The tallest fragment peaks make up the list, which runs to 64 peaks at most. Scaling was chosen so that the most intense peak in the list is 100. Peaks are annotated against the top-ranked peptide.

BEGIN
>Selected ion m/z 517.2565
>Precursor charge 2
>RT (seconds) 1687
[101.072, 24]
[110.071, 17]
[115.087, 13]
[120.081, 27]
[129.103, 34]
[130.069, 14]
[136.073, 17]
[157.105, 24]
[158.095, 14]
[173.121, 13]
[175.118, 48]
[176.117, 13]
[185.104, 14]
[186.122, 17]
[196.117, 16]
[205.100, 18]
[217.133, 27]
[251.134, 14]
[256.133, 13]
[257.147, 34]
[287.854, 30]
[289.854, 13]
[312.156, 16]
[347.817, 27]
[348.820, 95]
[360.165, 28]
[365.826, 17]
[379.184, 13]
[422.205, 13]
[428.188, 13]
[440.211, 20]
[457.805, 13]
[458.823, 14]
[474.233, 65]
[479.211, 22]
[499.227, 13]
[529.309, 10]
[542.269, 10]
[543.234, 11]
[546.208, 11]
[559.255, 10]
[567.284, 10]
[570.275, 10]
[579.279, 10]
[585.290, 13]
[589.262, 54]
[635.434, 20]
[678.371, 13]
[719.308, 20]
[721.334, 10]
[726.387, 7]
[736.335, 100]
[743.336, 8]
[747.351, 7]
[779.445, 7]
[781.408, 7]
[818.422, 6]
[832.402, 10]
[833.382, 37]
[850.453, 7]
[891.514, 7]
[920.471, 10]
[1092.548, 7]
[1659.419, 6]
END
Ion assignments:
m/z 175.12: y1
m/z 474.23: y4
m/z 589.26: y5
m/z 736.34: y6
m/z 833.38: y7
m/z 157.11: y1-H2O
m/z 158.10: y1-NH3
m/z 719.31: y6-NH3
m/z 360.17: y6-NH3++
m/z 542.27: b5-H2O
m/z 120.08: Imm-F
Likeliest peptide: ISPFDNQGR - very strong, 99%
Mods: none | Calculated monoisotopic mass: 1032.4989 Da | Precursor error: -0.4 ppm | Matched intensity: 34% | Protein match: Peptide chain release factor 2 (prfB, Q8NS78) | Position in protein: 200-208 | Species: Corynebacterium glutamicum | Measured neutral mass: 1032.498 Da | Order not shown by the fragments: I1-S2, N6-G8

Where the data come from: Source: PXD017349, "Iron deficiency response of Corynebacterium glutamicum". Sampled organism(s): Corynebacterium glutamicum ATCC 13032. Experimental condition: strain: ATCC 13032; genotype: wild type; material: cells; medium: glucose minimal medium; time: late exponential phase; treatment: regular iron; dose: 36 µM iron. Enzyme: trypsin. These spectra were measured on TripleTOF 6600.